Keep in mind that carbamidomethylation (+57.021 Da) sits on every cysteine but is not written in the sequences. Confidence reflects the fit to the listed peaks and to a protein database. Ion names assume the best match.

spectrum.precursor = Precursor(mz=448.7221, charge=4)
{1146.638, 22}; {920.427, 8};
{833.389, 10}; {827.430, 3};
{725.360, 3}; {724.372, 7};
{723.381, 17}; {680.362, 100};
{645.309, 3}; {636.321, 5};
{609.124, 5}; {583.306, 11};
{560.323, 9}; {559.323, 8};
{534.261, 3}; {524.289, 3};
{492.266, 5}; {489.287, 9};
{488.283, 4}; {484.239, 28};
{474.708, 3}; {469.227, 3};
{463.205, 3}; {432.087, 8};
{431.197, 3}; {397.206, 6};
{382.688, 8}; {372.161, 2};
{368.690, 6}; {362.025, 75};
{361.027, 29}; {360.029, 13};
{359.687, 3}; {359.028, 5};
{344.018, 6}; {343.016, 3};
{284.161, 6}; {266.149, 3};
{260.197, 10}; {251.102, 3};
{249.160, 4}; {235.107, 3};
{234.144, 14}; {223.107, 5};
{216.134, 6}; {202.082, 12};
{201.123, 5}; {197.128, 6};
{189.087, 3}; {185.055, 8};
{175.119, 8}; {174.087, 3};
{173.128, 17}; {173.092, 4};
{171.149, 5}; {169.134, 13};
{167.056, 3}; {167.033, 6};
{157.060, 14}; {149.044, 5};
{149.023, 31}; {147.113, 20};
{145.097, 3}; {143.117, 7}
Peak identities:
147.11,y1 +K
234.14,y2 +S
397.21,y3 +Y
484.24,y4 +S
583.31,y5 +V
680.36,y6 +P
827.43,y7 +F
645.31,y11++
202.08,b2 +SN
216.13,y2-H2O
185.06,b2-NH3
474.71,b9-NH3++
174.09,a2
266.15,int(PVS-H2O)
284.16,int(PVS)
463.21,int(HTSH)
Candidates, best first:
1. SNSTLHTSHFPVSYSK | confident
Modified residues: none
Chemical formula: C79H118N22O26
Calculated mass: 1790.8588 Da
Mass error: +0.3 ppm
Cleavages seen: 9 of 15
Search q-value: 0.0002
Protein match: glutamine--fructose-6-phosphate transaminase (isomerizing) (gfat-2, Q19699)
Neutral mass: 1790.859 Da

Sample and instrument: Species: Caenorhabditis elegans. Sample conditions: material: whole worm lysate, RNA bait pulldown; time: gravid adult; medium: NGM plates with E. coli HB101. The protease here was trypsin. Instrument used: Q Exactive. Fragment m/z values are singly charged equivalents where a charge could be assigned, and as recorded otherwise.